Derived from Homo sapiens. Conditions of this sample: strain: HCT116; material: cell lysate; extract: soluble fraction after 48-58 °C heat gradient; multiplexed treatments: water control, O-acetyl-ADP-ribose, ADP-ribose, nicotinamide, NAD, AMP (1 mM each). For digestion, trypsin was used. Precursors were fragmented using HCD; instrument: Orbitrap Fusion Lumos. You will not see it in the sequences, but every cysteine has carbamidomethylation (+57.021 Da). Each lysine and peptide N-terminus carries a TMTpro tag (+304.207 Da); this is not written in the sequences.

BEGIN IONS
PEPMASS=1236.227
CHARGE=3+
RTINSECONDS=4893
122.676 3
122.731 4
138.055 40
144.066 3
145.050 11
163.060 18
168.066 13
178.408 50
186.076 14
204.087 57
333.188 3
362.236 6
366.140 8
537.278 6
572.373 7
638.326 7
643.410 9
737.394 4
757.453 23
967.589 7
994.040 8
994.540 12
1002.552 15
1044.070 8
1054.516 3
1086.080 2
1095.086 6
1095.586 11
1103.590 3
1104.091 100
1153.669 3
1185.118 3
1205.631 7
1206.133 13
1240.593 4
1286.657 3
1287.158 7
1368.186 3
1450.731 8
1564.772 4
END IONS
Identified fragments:
1104.09	Y1++
204.09	ox HexNAc
138.06	ox HexNAc fragment
757.45	b5
1002.55	Y0++
186.08	ox HexNAc-H2O
1206.13	Y2++ iso1
168.07	ox HexNAc-2H2O
643.41	b4
366.14	ox HexHexNAc
638.33	y6
1205.63	Y2++
967.59	b7
572.37	b3
1287.16	Y3++ iso1
362.24	b1
537.28	y5
737.39	y7
144.07	ox HexNAc fragment
333.19	y3
1286.66	Y3++
1153.67	b8
Sequences that fit:
1) GPLANPIWN(HexNAc2Hex8)VTGFTGR (confidence 0.90)
Mods: an N-glycan of composition HexNAc2Hex8 on N9; Monoisotopic mass: 3705.6727 Da; Backbone bonds with an ion: 10 of 15; Residues whose order the peaks leave open: P2-L3, P6-I7, G12-F13, T14-R16